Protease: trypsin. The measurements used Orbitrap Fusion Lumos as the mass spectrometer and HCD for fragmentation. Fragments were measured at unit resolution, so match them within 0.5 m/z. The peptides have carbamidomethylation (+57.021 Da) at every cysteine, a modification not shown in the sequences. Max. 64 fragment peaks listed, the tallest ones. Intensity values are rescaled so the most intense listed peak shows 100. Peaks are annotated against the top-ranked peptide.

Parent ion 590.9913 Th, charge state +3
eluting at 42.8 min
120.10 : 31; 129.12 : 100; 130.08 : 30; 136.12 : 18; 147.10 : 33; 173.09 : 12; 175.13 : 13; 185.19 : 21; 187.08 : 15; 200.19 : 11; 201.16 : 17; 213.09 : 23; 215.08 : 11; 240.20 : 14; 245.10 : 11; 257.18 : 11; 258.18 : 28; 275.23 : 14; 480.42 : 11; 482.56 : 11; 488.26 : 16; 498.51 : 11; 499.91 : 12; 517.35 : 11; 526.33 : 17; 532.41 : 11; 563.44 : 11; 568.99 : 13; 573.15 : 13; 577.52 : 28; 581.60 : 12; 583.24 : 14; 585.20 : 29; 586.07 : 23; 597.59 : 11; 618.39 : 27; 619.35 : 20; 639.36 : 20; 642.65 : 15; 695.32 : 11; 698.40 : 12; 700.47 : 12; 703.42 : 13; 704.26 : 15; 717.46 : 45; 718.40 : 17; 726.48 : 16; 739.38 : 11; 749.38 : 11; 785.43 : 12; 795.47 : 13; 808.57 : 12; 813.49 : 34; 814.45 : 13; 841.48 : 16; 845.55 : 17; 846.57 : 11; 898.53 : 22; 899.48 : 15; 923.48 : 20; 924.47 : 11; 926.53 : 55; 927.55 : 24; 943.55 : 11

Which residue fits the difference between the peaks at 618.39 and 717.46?
For a gap of 99.07, the match is valine (V), with residue mass 99.07.

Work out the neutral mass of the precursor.
In daltons, 1769.952, from (m/z − 1.00728) × 3.

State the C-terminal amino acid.
The residue is lysine (K).

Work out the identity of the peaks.
147.10: y1, 275.23: y2, 517.35: y4, 618.39: y5, 717.46: y6, 845.55: y7, 526.33: b4, 639.36: b5, 726.48: b6, 926.53: b8, 577.52: b10^2, 129.12: y1-18, 257.18: y2-18, 258.18: y2-17, 700.47: y6-17, 240.20: a2, 698.40: a6, 585.20: precursor-18^3, 718.40: y6+i, 846.57: y7+i, 927.55: b8+i

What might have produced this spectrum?
[-17.0265]-QREEISSLKVTLEQK
Conf.: 99%

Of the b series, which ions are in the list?
b4, b5, b6, b8 and b10.

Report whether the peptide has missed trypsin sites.
2, after R2 and K9.

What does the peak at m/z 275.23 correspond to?
At m/z 275.23: y2, corresponding to the last 2 residues (QK), charge 1+.

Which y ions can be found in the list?
y1, y2, y4, y5, y6 and y7.